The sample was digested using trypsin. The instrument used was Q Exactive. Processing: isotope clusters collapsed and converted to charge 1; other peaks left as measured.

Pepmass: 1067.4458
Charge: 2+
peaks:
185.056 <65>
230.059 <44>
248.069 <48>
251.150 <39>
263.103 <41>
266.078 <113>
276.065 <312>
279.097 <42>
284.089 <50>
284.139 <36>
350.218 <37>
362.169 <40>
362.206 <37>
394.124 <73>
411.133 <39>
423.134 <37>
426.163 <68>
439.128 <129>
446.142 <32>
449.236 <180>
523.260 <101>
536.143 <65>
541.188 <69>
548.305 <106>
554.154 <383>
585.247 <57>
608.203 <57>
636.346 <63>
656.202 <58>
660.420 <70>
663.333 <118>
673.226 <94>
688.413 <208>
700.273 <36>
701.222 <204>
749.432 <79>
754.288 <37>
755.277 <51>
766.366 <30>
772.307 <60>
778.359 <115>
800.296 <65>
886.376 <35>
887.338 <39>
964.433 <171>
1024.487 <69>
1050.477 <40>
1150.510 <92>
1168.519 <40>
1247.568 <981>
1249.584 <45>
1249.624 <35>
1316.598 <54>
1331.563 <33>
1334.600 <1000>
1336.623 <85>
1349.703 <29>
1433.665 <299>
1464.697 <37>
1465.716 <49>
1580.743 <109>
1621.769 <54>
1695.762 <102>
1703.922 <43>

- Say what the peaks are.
  1334.600 y12 | 1247.568 y11 | 554.154 b4 | 276.065 b2 | 1433.665 y13 | 701.222 b5 | 449.236 y5 | 964.433 y9 | 439.128 b3 | 663.333 y7 | 778.359 y8 | 1580.743 y14 | 548.305 y6 | 1695.762 y15 | 673.226 a5 | 1150.510 y10 | 394.124 internal DYD | 541.188 internal DYDF | 426.163 internal YDF | 800.296 b6 | 536.143 b4-18 | 585.247 internal PWWD | 1316.598 y12-18 | 248.069 a2 | 279.097 internal DY | 263.103 internal DF | 362.169 internal DFV | 887.338 b7 | 411.133 a3 | 362.206 y4 | 284.139 internal PW | 700.273 internal PWWDD

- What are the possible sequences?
  C(+57.02)DYDFVSPWWDDVSSGAK (99%)

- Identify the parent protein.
  Calcium/calmodulin-dependent protein kinase type IV (NEMVEDRAFT_v1g184645, A7S1X1), residues 228 to 245 (other genes whose proteins hold it: 1).